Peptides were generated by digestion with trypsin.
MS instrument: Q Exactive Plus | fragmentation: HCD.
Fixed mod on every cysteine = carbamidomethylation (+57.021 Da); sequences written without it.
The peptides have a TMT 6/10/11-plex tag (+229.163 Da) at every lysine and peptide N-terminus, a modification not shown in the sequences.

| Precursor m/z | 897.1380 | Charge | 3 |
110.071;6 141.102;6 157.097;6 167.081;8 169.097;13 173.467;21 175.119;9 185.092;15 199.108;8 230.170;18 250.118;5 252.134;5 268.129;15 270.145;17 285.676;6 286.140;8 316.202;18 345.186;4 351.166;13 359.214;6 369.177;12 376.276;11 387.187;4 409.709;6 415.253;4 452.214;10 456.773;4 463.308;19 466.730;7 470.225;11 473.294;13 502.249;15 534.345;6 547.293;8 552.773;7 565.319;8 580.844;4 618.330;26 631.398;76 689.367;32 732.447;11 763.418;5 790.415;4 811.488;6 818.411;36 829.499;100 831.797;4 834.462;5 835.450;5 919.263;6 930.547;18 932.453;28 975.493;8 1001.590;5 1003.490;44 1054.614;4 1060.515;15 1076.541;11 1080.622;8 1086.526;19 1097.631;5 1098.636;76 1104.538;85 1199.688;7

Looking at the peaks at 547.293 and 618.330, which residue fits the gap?
A residue mass of 71.037, that of alanine (A), matches the observed gap of 71.037.

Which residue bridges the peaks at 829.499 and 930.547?
For a gap of 101.048, the match is threonine (T), with residue mass 101.048.

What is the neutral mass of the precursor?
2688.392 Da [(m/z − 1.00728) × 3].

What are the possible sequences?
ESTAAENATPSTTTPATPTPASK
Probability: 0.99

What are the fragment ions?
- internal PA-CO, 141.102
- internal PS-CO, 157.097
- internal PS-H2O, 167.081
- internal PA, 169.097
- internal PS, 185.092
- internal TP, 199.108
- whole tag, 230.170
- internal ATP-H2O, 252.134
- internal TPS-H2O, 268.129
- internal ATP, 270.145
- internal TPS, 286.140
- y4++, 316.202
- b1, 359.214
- y1, 376.276
- internal TPST, 387.187
- y6++, 415.253
- y7-H2O++, 456.773
- y2, 463.308
- y3, 534.345
- b3, 547.293
- b4, 618.330
- y4, 631.398
- b5, 689.367
- y5, 732.447
- a6, 790.415
- y6-H2O, 811.488
- b6, 818.411
- y6, 829.499
- y15-NH3++, 835.450
- y7, 930.547
- b7, 932.453
- a8, 975.493
- y8, 1001.590
- b8, 1003.490
- a9, 1076.541
- y9-H2O, 1080.622
- b9-H2O, 1086.526
- y9, 1098.636
- b9, 1104.538
- y10, 1199.688